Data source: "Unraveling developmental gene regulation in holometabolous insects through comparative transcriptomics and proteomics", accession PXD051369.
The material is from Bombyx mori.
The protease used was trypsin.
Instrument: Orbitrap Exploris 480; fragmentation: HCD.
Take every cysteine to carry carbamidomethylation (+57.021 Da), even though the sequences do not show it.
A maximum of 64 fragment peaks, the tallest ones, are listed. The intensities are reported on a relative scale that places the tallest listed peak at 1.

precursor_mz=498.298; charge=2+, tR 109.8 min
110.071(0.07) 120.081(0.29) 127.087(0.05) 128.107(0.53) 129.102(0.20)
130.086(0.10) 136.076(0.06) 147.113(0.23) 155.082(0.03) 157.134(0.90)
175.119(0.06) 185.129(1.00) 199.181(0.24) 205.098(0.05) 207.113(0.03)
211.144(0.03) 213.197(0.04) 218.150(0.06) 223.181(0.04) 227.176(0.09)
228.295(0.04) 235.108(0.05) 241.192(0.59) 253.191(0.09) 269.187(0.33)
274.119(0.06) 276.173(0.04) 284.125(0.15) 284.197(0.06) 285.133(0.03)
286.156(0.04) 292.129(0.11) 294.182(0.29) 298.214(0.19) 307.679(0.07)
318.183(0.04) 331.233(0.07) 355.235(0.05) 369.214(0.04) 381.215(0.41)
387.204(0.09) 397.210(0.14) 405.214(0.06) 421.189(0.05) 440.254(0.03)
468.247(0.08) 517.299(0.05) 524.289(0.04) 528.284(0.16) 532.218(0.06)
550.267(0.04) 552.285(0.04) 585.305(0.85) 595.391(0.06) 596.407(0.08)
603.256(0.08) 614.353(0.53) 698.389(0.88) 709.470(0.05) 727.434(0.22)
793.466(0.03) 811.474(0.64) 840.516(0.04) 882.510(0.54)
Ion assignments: 147.11 y1 +K; 294.18 y2 +F; 381.22 y3 +S; 528.28 y4 +F; 585.31 y5 +G; 698.39 y6 +L; 811.47 y7 +I; 882.51 y8 +A; 185.13 b2 +IA; 298.21 b3 +I; 129.10 y1-H2O; 130.09 y1-NH3; 276.17 y2-H2O; 793.47 y7-H2O; 157.13 a2; 199.18 internal IL-CO; 205.10 internal GF; 207.11 internal FS-CO; 227.18 internal IL; 235.11 internal FS; 274.12 internal GFS-H2O; 284.20 internal ILG; 292.13 internal GFS; 318.18 internal LGF; 355.24 internal AILG; 405.21 internal LGFS; 120.08 F immonium
Interpretation: IAILGFSFK [secure, 99%]
Modified residues: none | Molecular formula: C50H78N10O11 | Monoisotopic mass: 994.5852 Da | Taxon: Bombyx mori | Order taken from the database: none